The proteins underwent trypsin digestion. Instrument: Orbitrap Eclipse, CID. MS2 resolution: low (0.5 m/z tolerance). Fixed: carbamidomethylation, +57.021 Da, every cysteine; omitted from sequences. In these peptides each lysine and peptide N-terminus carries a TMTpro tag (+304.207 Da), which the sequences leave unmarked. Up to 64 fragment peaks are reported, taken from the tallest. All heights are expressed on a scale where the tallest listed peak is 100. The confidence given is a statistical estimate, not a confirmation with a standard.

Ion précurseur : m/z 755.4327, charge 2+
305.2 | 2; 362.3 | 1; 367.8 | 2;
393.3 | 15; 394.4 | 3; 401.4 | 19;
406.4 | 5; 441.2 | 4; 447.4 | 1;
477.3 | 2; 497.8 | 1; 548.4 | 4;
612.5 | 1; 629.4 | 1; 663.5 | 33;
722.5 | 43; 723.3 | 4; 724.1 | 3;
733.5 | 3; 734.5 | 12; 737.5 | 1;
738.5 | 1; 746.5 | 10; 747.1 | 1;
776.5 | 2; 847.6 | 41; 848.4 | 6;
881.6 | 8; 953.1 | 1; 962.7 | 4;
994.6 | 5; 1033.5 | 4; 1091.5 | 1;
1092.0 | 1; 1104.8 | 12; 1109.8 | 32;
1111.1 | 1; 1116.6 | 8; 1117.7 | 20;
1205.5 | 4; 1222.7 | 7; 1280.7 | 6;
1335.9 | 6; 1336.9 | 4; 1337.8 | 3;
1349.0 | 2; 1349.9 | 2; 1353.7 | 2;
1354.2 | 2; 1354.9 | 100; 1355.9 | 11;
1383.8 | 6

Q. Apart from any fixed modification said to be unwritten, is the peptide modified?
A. Negative.

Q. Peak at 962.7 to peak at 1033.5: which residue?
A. A residue mass of 71.0, that of alanine (A), matches the observed gap of 70.8.

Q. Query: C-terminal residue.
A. R, arginine.

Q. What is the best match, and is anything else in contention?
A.
* TAADAFLDLIR: confident

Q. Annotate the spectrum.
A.
| m/z | ion |
|---|---|
| 401.4 | y3 |
| 406.4 | b1 |
| 548.4 | b3 |
| 663.5 | b4 |
| 734.5 | b5 |
| 746.5 | parent-18^2+ |
| 847.6 | y7 |
| 848.4 | y7 isotope |
| 881.6 | b6 |
| 962.7 | y8 |
| 994.6 | b7 |
| 1033.5 | y9 |
| 1104.8 | y10 |
| 1109.8 | b8 |
| 1222.7 | b9 |
| 1335.9 | b10 |
| 1336.9 | b10 isotope |

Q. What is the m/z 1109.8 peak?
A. What appears at m/z 1109.8 is b8, namely the first 8 residues (TAADAFLD), charge 1+.

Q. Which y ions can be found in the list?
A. y3, y7, y8, y9 and y10.